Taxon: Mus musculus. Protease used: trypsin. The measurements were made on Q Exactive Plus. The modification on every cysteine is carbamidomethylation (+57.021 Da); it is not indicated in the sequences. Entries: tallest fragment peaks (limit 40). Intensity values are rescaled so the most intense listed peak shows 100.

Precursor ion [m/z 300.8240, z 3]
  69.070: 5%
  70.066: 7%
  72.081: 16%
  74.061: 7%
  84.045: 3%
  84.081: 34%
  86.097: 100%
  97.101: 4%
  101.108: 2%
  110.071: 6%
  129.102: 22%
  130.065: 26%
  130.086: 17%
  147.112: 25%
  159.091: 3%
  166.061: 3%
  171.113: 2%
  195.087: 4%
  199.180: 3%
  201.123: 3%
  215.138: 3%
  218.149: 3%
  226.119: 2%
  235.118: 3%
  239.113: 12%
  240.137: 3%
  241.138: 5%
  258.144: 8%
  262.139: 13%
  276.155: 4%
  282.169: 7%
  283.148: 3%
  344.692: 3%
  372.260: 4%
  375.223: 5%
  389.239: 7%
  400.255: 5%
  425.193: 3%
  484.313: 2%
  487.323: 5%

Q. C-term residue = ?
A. Lysine [K].

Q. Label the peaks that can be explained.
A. 74.061 (y1(2+)); 84.081 (immonium K-NH3); 86.097 (immonium L/I); 101.108 (immonium K); 110.071 (immonium H); 129.102 (y1-H2O); 130.086 (y1-NH3); 147.112 (y1); 159.091 (immonium W); 215.138 (int. TL); 239.113 (b2); 262.139 (y2); 375.223 (y3); 425.193 (b3)

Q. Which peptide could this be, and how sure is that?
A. THWTLDK
Estimated confidence: firm, 98%

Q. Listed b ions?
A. b2 and b3.

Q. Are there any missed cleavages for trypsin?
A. Missed cleavages: none.

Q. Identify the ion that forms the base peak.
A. The identity of the m/z 86.097 peak is immonium L/I: the immonium ion of leucine or isoleucine.